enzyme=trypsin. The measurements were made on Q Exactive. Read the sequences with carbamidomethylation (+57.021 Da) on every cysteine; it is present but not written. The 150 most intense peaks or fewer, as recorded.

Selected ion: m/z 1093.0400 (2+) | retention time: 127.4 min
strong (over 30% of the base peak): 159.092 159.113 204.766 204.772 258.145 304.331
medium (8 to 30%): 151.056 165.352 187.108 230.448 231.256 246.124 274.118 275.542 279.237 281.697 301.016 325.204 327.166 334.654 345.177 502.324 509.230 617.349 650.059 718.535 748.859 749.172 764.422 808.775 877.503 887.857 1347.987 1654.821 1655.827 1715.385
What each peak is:
502.324: y4
617.349: y5 +D
764.422: y6 +F
877.503: y7 +L
1654.821: y14
187.108: b2 +SV
258.145: b3 +A
345.177: b4 +S
327.166: b4-H2O
159.113: a2
159.092: imm W
1655.827: y14 isotope
Top hit: SVASWFDEDGTLLFDILEK - 90%
Mods: none
Calculated monoisotopic mass: 2184.0627 Da
Error: +1.3 ppm
Bonds covered: 8 of 18
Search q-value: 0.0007